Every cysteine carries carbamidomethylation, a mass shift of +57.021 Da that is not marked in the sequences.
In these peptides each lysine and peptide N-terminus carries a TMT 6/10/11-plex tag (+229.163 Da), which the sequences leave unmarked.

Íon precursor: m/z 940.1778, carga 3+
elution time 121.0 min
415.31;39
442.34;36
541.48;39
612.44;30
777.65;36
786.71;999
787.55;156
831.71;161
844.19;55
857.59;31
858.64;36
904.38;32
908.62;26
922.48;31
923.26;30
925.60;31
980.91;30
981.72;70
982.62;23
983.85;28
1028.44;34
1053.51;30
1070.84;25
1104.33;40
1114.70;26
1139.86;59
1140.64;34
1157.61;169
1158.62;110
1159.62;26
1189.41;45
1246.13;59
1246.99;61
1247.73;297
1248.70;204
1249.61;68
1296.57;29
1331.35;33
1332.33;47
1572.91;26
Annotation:
mz,ion
786.71,y12²⁺
1247.73,b10
1248.70,b10 13C
1157.61,y10
831.71,b12²⁺
1158.62,y10 13C
1139.86,y19²⁺
844.19,y13²⁺
1189.41,y20²⁺
1104.33,y18²⁺
541.48,b3
442.34,b2
1053.51,y17²⁺
612.44,b4
Match: VLVATCTSAN[Deamidated]GKPPSVVSWETR
Confidence: very likely
Monoisotopic mass: 2817.5101 Da | Matched intensity: 68% | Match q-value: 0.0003 | From protein: Nectin-1 (NECTIN1, Q15223) | Residues: 167-188 | Residues the ladder does not order: V1-L2, C6-A9, G11-K12, P13-R22

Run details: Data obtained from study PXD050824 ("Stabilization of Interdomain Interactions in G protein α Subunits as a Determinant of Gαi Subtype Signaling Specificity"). The specimen is from Homo sapiens. Digestion was done with trypsin. How were the spectra acquired? On Orbitrap Fusion, using CID. The fragment scans are low resolution (about ±0.5 m/z).